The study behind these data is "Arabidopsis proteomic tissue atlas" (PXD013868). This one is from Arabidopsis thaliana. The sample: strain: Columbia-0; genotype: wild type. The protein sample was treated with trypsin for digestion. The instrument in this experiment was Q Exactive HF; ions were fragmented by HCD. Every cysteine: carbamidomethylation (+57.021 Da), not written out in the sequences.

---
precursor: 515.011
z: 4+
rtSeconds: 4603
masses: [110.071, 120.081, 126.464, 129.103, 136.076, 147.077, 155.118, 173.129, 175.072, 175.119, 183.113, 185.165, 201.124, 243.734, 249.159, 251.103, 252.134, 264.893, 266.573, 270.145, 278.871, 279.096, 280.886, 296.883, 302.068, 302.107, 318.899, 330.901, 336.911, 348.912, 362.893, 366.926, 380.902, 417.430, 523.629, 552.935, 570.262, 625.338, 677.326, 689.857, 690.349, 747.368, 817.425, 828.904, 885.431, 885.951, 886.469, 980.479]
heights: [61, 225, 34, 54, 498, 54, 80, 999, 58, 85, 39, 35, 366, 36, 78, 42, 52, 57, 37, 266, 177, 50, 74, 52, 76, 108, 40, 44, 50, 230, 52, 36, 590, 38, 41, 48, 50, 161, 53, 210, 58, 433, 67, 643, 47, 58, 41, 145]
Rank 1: LSSLYDEIRPAIEEHER
Confidence: 99%
Not ruled out: nothing close
Elemental formula: C89H141N25O31
Monoisotopic mass: 2056.0225 Da
Matched intensity: 63%
Backbone bonds with an ion: 9 of 16
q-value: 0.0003
Measured neutral mass: 2056.015 Da
Assigned peaks:
173.129,a2
828.904,y13++
136.076,imm(Y)
747.368,y12++
201.124,b2
270.145,b3-H2O
689.857,y11++
625.338,y10++
980.479,y8
175.119,y1
110.071,imm(H)
175.072,int SS
147.077,int SS-CO
677.326,int PAIEEH
570.262,y4
279.096,int YD
552.935,y13+++
885.431,y14++
251.103,int YD-CO
183.113,b2-H2O